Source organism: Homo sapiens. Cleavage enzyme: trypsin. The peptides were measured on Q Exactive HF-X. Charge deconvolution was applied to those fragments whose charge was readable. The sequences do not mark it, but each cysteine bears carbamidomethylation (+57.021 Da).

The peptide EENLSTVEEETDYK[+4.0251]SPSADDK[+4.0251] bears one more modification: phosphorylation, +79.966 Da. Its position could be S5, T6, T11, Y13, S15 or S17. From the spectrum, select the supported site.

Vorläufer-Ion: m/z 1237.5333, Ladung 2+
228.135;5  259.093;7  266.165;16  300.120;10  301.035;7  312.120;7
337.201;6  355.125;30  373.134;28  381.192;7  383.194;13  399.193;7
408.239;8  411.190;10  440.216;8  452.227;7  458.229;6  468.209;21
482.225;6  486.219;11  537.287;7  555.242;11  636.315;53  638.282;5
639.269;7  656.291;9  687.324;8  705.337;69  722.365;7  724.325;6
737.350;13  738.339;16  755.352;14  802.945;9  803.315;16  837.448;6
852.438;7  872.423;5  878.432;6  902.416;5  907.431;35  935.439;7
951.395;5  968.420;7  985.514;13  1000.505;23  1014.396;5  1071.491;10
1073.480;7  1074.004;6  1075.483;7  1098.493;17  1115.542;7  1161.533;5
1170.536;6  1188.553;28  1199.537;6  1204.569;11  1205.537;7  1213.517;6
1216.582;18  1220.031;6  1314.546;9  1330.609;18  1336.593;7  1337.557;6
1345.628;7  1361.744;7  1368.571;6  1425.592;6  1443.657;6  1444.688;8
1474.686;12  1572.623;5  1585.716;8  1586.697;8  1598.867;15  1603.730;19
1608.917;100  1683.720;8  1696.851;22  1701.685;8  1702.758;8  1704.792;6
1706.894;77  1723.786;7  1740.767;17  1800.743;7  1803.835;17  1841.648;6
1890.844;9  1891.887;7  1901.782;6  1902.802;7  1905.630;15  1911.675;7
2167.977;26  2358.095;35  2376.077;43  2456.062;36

What is seen for y7 at 803.315 and y8 at 935.439 fits S15 and does not fit Y13. A fit to y6 at 636.315 and b16^2+ at 968.420 is obtained with S15 and not with S17. y7 at 803.315, y8 at 935.439 and y9 at 1098.493 can be matched with the modification on S15, but not with it on T11. The modified residue is S15: EENLSTVEEETDYK[+4.0251]S[+79.9663]PSADDK[+4.0251].

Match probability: 98%
Fragment assignments: 266.165 (y2), 381.192 (y3), 452.227 (y4), 636.315 (y6), 803.315 (y7), 935.439 (y8), 1098.493 (y9), 1213.517 (y10), 1314.546 (y11), 1701.685 (y14), 1800.743 (y15), 1901.782 (y16), 951.395 (y16^2+), 259.093 (b2), 373.134 (b3), 486.219 (b4), 902.416 (b8), 968.420 (b16^2+), 705.337 (y7-H3PO4), 837.448 (y8-H3PO4), 1000.505 (y9-H3PO4), 1115.542 (y10-H3PO4), 1216.582 (y11-H3PO4), 1345.628 (y12-H3PO4), 1425.592 (y12-H2O), 1474.686 (y13-H3PO4), 1603.730 (y14-H3PO4), 1683.720 (y14-H2O), 1702.758 (y15-H3PO4), 1803.835 (y16-H3PO4), 1890.844 (y17-H3PO4), 355.125 (b3-H2O), 468.209 (b4-H2O), 555.242 (b5-H2O), 656.291 (b6-H2O), 755.352 (b7-H2O), 1740.767 (b15-H3PO4), 1188.553 (prec-H3PO4^2+), 228.135 (int(NL))